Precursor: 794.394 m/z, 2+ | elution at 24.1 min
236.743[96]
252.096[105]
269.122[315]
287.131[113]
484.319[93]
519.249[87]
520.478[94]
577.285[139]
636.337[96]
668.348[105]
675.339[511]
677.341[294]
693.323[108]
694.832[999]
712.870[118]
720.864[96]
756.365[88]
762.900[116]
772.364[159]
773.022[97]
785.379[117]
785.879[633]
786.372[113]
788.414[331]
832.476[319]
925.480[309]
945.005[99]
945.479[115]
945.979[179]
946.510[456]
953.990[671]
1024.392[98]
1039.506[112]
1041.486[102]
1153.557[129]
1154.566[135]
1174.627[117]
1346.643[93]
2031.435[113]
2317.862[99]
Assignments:
519.249  y4
675.339  y6 +GV
788.414  y7 +L
925.480  y8 +H
1153.557  y10 +NN
577.285  y10(2+)
677.341  y12(2+) +SI
712.870  y13(2+) +A
785.379  prec-H2O(2+)
785.879  prec-NH3(2+)
1154.566  y10 isotope
Proposed peptides:
  YASINNHLGVEQSR	99%
Mods: none
Molecular formula: C67H106N22O23
Matched intensity: 34%
Backbone bonds with an ion: 7 of 13
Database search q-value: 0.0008
Protein: Casein kinase I (PTTT1_LOCUS18465, A0A8J9X3Z2)
Location: 146-159
Species: Phaeodactylum tricornutum
Measured neutral mass: 1586.773 Da
Stretches of unproven order: S3-I4, G9-V10, E11-R14

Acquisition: Sample species: Phaeodactylum tricornutum. Sample details: material: cells. The proteins were cleaved with trypsin. Measurements were performed with Q Exactive Plus as the instrument.